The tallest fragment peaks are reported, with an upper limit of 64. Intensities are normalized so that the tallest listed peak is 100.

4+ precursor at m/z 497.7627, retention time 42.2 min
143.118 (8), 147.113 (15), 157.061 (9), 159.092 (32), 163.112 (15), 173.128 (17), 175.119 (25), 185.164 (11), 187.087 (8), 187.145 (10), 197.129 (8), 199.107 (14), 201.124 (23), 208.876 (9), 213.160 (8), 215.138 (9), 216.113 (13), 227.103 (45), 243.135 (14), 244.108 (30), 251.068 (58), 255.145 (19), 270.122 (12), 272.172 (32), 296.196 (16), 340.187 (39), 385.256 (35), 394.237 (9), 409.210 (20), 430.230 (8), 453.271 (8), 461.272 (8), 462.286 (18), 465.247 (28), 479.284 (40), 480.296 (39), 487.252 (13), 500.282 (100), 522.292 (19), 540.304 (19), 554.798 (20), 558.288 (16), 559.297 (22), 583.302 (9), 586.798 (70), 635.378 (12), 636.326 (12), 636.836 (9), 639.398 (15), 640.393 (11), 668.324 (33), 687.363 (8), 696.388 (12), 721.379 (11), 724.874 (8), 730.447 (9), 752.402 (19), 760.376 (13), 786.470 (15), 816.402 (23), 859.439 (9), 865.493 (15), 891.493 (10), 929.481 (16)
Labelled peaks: y1 = 147.113; y4 = 559.297; y5 = 687.363; y6 = 816.402; y7 = 929.481; y7++ = 465.247; y8++ = 558.288; y9++ = 586.798; y10++ = 668.324; y11++ = 724.874; b2 = 201.124; b5 = 540.304; y6-CH4SO = 752.402; y7-CH4SO = 865.493; y9-CH4SO++ = 554.798; y10-CH4SO++ = 636.326; b3-H2O = 296.196; b5-H2O = 522.292; b6-H2O = 635.378; a2 = 173.128; IPE internal = 340.187; IPEL internal = 453.271; imm. W = 159.092
Possible identities: {"ISIPELYGWIEQHM[Oxidation]KK": 0.99}
Modified residues: oxidation on M14
Precursor error: -1.0 ppm
Cleavages seen: 10 of 15
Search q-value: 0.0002
Measured neutral mass: 1987.022 Da

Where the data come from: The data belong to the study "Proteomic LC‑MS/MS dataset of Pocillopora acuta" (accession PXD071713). The sample is from Pocillopora acuta. The sample: material: whole larvae (pool of 10); time: stage 4 settler. Digestion protease: trypsin. MS2 spectra: HCD, acquired on Q Exactive HF.